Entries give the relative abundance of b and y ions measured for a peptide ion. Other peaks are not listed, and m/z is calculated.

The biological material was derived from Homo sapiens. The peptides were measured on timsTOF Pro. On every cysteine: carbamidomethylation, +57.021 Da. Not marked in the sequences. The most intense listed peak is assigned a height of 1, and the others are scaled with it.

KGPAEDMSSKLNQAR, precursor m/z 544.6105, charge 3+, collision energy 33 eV
1149.568 | 0.170 y10+
1034.541 | 0.475 y9+
1031.483 | 0.333 b10+
903.501 | 0.390 y8+
903.388 | 0.560 b9+
816.469 | 0.681 y7+
752.365 | 0.312 y14++
729.437 | 0.255 y6+
729.324 | 0.567 b7+
639.809 | 0.646 y11++
601.342 | 0.312 y5+
598.283 | 1.000 b6+
575.288 | 0.511 y10++
517.774 | 0.638 y9++
488.258 | 0.759 y4+
452.254 | 0.603 y8++
374.215 | 0.610 y3+

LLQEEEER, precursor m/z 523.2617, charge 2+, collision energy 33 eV
932.432 | 0.500 y7+
819.348 | 1.000 y6+
691.289 | 0.402 y5+
562.247 | 0.424 y4+
433.204 | 0.682 y3+
304.162 | 0.432 y2+

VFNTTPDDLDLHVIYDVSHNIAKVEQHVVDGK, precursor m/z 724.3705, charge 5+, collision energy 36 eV
1076.063 | 0.490 y19++
1019.521 | 0.352 y18++
911.458 | 0.314 y8+
880.476 | 0.365 y16++
872.433 | 0.553 b15++
830.942 | 0.346 y15++
790.901 | 0.749 b14++
787.426 | 0.434 y14++
654.357 | 0.560 y6+
569.814 | 1.000 y10++
517.298 | 0.428 y5+
505.767 | 0.585 y9++
462.235 | 0.705 b4+
456.233 | 0.547 y8++
418.230 | 0.755 y4+
319.161 | 0.302 y3+

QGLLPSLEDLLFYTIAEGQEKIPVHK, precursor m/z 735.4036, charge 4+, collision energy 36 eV
1590.841 | 0.047 b14+
1348.758 | 0.308 y12+
1326.730 | 0.090 b12+
1235.674 | 0.303 y11+
1215.649 | 0.412 y21++
1179.662 | 0.109 b11+
1164.637 | 0.365 y10+
1115.591 | 0.133 y19++
1066.578 | 0.398 b10+
1051.070 | 0.341 y18++
1035.595 | 0.346 y9+
993.557 | 0.379 y17++
978.573 | 0.498 y8+
953.494 | 0.630 b9+
937.015 | 0.431 y16++
880.473 | 0.199 y15++
850.515 | 0.294 y7+
838.467 | 0.493 b8+
806.938 | 0.711 y14++
725.407 | 0.555 y13++
721.472 | 0.142 y6+
709.424 | 0.246 b7+
674.883 | 0.839 y12++
618.341 | 0.483 y11++
596.340 | 0.322 b6+
593.377 | 0.336 y5+
582.822 | 0.446 y10++
518.301 | 0.460 y9++
509.308 | 0.270 b5+
480.293 | 1.000 y4+
412.255 | 0.848 b4+
299.171 | 0.403 b3+
284.172 | 0.303 y2+

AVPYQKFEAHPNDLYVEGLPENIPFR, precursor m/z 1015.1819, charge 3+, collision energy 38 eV
1388.690 | 0.992 y23++
1313.153 | 0.453 b23++
1171.611 | 0.453 y10+
1105.547 | 0.906 y19++
1001.489 | 0.867 b17++
936.978 | 0.648 y16++
936.968 | 0.609 b16++
888.452 | 0.734 y15++
887.433 | 0.734 b15++
872.462 | 0.367 y7+
834.451 | 0.305 b7+
775.410 | 0.453 y6+
691.846 | 0.484 b12++
687.382 | 0.273 b6+
586.298 | 1.000 b10++
559.287 | 0.633 b5+
532.324 | 0.359 y4+
419.240 | 0.539 y3+

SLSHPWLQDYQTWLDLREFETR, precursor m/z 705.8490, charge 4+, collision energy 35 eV
1198.587 | 0.433 y18++
1150.061 | 0.064 y17++
1065.532 | 0.277 y8+
1064.516 | 0.440 b9+
1000.479 | 0.709 y15++
950.505 | 0.213 y7+
949.489 | 0.553 b8+
878.936 | 0.575 y13++
837.421 | 0.433 y6+
821.430 | 0.305 b7+
797.405 | 0.617 y12++
733.375 | 0.624 y11++
708.346 | 0.447 b6+
682.852 | 0.468 y10++
681.320 | 0.468 y5+
589.812 | 0.773 y9++
475.756 | 1.000 y7++

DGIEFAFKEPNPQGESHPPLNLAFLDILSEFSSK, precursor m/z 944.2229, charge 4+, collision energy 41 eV
1433.717 | 0.349 y26++
1432.698 | 0.750 b26++
1375.185 | 0.467 b25++
1356.705 | 0.355 y12+
1345.642 | 0.171 b12+
1320.669 | 0.744 y24++
1318.643 | 0.290 b24++
1285.667 | 0.460 y11+
1248.589 | 0.145 b11+
1245.108 | 0.619 b23++
1209.590 | 0.441 b22++
1153.048 | 0.441 b21++
1151.092 | 0.454 y21++
1138.599 | 0.460 y10+
1096.026 | 0.546 b20++
1037.494 | 0.454 b9+
1025.515 | 0.651 y9+
946.014 | 0.329 y17++
910.488 | 0.645 y8+
908.451 | 0.612 b8+
830.386 | 0.395 b15++
797.404 | 1.000 y7+
780.356 | 0.290 b7+
684.320 | 0.803 y6+
633.288 | 0.645 b6+
624.798 | 1.000 b11++
597.288 | 0.540 y5+
569.803 | 0.460 y10++
562.251 | 0.809 b5+
468.245 | 0.756 y4+
415.182 | 0.888 b4+
321.177 | 0.533 y3+
286.140 | 0.671 b3+

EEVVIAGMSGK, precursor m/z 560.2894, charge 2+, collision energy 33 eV
861.486 | 0.790 y9+
762.418 | 0.700 y8+
663.349 | 0.930 y7+
550.265 | 0.680 y6+
479.228 | 0.990 y5+
422.207 | 0.180 y4+
259.092 | 1.000 b2+

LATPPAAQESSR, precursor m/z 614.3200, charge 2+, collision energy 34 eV
1043.512 | 0.667 y10+
942.464 | 0.942 y9+
845.411 | 0.885 y8+
748.358 | 0.483 y7+
677.321 | 0.919 y6+
606.284 | 0.965 y5+
551.319 | 0.747 b6+
478.226 | 1.000 y4+
286.176 | 0.701 b3+

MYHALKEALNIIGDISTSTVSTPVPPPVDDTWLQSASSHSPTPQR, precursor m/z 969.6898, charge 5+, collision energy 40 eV
1284.677 | 0.242 b11+
1250.117 | 0.581 y23++
1201.590 | 0.323 y22++
1173.604 | 0.500 b22++
1152.056 | 0.557 y21++
1103.530 | 0.573 y20++
1006.477 | 0.814 y18++
996.486 | 0.605 y9+
979.506 | 0.331 b18++
841.950 | 1.000 b15++
791.392 | 0.677 y14++
727.895 | 0.452 b13++
699.384 | 0.814 b12++
685.363 | 0.436 y6+
529.279 | 0.855 b9++

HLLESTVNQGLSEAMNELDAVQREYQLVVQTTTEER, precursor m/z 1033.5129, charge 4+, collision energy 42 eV
1479.744 | 0.343 b14+
1466.749 | 0.149 y12+
1426.690 | 0.179 y24++
1326.650 | 0.264 y22++
1279.664 | 0.095 b12+
1261.130 | 0.662 y21++
1204.109 | 0.289 y20++
1192.632 | 0.109 b11+
1175.627 | 0.204 y10+
1139.587 | 0.433 y19++
1083.045 | 0.373 y18++
1079.548 | 0.313 b10+
1062.543 | 0.229 y9+
1041.494 | 0.338 b19++
1025.532 | 0.518 y17++
1022.527 | 0.687 b9+
990.013 | 0.383 y16++
983.981 | 0.353 b18++
963.474 | 0.911 y8+
940.479 | 0.502 y15++
927.439 | 0.871 b17++
894.468 | 0.234 b8+
876.450 | 0.398 y14++
864.406 | 0.498 y7+
805.896 | 0.423 b15++
780.425 | 0.129 b7+
740.376 | 0.423 b14++
736.347 | 0.159 y6+
704.857 | 0.622 b13++
640.336 | 0.408 b12++
635.299 | 0.254 y5+
596.820 | 1.000 b11++
588.317 | 0.801 y10++
580.309 | 0.507 b5+
540.278 | 0.328 b10++
534.252 | 0.388 y4+
493.277 | 0.547 b4+
482.241 | 0.597 y8++
433.204 | 0.612 y3+
432.707 | 0.453 y7++
364.234 | 0.512 b3+